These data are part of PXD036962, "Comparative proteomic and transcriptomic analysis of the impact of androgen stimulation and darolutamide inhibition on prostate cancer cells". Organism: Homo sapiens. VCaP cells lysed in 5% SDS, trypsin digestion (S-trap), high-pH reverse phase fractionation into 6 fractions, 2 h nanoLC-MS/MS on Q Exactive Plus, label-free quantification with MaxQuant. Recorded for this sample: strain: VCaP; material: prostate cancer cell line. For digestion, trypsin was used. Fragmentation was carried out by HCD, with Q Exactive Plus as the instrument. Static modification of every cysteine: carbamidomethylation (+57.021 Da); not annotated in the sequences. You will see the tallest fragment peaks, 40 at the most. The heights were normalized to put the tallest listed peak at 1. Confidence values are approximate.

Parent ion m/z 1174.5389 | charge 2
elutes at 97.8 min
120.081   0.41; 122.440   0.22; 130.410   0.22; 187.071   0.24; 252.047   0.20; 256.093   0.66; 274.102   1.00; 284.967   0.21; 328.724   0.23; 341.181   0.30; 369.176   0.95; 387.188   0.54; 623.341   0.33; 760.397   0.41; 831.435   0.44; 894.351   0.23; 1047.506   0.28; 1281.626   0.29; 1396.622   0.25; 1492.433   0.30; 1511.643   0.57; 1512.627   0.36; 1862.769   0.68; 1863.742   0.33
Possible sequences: {"DASIVGFFDDSFSEAHSEFLK": "99%"}
Bond coverage: 10 of 20
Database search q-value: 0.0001
Taxon: Homo sapiens
Ions assigned:
120.081   0.41 (imm F); 122.440   0.22 (unassigned); 130.410   0.22 (unassigned); 187.071   0.24 (b2+); 252.047   0.20 (unassigned); 256.093   0.66 (b3-H2O+); 274.102   1.00 (b3+); 284.967   0.21 (unassigned); 328.724   0.23 (unassigned); 341.181   0.30 (unassigned); 369.176   0.95 (b4-H2O+); 387.188   0.54 (b4+); 623.341   0.33 (y5+); 760.397   0.41 (y6+); 831.435   0.44 (y7+); 894.351   0.23 (unassigned); 1047.506   0.28 (y9+); 1281.626   0.29 (y11+); 1396.622   0.25 (y12+); 1492.433   0.30 (unassigned); 1511.643   0.57 (y13+); 1512.627   0.36 (unassigned); 1862.769   0.68 (unassigned); 1863.742   0.33 (unassigned)